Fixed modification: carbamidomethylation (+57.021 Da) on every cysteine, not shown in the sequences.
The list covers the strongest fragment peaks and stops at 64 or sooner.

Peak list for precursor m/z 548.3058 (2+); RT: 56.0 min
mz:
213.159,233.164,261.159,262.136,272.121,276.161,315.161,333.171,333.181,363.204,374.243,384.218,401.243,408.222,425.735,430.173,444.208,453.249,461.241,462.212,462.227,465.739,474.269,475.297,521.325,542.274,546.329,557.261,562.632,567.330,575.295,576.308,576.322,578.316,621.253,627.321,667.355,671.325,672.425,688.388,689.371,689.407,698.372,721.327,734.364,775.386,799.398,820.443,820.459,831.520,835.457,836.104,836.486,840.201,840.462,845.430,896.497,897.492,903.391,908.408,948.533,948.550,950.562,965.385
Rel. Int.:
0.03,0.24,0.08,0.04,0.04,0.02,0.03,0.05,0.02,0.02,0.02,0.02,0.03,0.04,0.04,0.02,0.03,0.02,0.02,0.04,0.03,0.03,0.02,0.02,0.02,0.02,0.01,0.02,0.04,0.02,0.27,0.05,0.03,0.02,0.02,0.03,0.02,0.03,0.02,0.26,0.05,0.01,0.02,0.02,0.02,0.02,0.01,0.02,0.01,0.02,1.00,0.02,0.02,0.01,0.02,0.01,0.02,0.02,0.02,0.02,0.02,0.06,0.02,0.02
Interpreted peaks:
262.136  y2 +DK
333.181  y3 +A
462.212  y4 +E
575.295  y5 +L
688.388  y6 +L
835.457  y7 +F
948.533  y8 +I
261.159  b2 +FI
408.222  b3 +F
315.161  y3-H2O
444.208  y4-H2O
233.164  a2
374.243  IFL internal
Sequences that fit:
1) FIFLLEADK 0.99
Modified residues: none | Chemical formula: C54H82N10O14 | Mass error: -3.8 ppm | Share of listed intensity explained: 62% | Bonds covered: 7 of 8 | From protein: Uncharacterized protein (NEF87_004633, A0ABY6HY84) | Position in protein: 166-174 | Precursor neutral mass: 1094.597 Da | Stretches of unproven order: D8-K9

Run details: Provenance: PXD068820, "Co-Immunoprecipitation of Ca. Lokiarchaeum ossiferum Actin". organism=Candidatus Lokiarchaeum ossiferum. Sample conditions: material: formaldehyde-crosslinked cell lysate; treatment: anti-Lokiactin antibody pull-down; extract: immunoprecipitation, on-bead digest. Cleavage enzyme: trypsin. The instrument in this experiment was timsTOF HT.